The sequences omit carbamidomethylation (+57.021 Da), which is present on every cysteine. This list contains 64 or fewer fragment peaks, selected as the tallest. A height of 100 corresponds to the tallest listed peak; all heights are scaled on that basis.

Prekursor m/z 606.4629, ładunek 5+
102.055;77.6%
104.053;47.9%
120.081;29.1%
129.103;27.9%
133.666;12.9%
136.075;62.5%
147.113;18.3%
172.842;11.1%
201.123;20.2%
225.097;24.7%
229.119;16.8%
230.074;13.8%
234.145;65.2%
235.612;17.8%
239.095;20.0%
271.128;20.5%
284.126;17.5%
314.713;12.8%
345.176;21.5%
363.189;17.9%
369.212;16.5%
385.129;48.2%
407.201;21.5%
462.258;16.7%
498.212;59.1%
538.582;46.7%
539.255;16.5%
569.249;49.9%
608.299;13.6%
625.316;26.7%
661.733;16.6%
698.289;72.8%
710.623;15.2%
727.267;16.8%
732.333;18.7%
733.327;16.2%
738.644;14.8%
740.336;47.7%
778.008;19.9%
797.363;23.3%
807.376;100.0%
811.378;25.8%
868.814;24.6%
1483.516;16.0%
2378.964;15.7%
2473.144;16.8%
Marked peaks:
102.055  imm(E)
104.053  imm(M)
129.103  y1-H2O
136.075  imm(Y)
147.113  y1
201.123  int. SL
225.097  b2
229.119  int. EV
234.145  y2
284.126  int. PAD
345.176  y3-H2O
363.189  y3
369.212  int. PSLA
385.129  b3
462.258  y4
498.212  b4
569.249  b5
608.299  y5-NH3
625.316  y5
661.733  b11^2
698.289  b6
727.267  b12^2
740.336  y6
797.363  b7
811.378  y7
868.814  b15^2
Proposed peptide: SHCLAEVENDEMPADLPSLAADYVESK plus a calcium ion in place of two protons (+37.947 Da), site not determined (probable, 90%)
Neutral mass: 3027.278 Da

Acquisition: Taxon: Macaca mulatta. The sample: material: cerebrospinal fluid. For digestion, trypsin was used. Recorded with HCD fragmentation (instrument: Q Exactive).